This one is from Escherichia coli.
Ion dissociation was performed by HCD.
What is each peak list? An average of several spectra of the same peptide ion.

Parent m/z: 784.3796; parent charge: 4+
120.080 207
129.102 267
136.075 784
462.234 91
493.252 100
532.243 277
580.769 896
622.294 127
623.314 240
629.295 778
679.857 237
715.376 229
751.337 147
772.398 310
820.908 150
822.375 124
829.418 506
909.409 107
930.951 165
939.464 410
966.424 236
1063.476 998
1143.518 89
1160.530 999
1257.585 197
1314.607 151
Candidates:
1. KAFDLGITHFDLANNYGPPPGSAEENFGR (prob. 0.99)
PTMs: none | Calculated monoisotopic mass: 3133.4894 Da | Bonds covered: 16 of 28 | Protein: L-glyceraldehyde 3-phosphate reductase (gpr, Q46851) | Location: 51-79
Fragment ions: immonium F at 120.080 | immonium Y at 136.075 | b4 at 462.234 | y4 at 493.252 | y10^2 at 532.243 | y11^2 at 580.769 | y5 at 622.294 | b11^2 at 623.314 | y12^2 at 629.295 | b12^2 at 679.857 | b13^2 at 715.376 | y6 at 751.337 | b14^2 at 772.398 | b15-NH3^2 at 820.908 | y7 at 822.375 | b15^2 at 829.418 | y8 at 909.409 | b17-NH3^2 at 930.951 | b17^2 at 939.464 | y9 at 966.424 | y10 at 1063.476 | y11 at 1160.530 | y12 at 1257.585 | y13 at 1314.607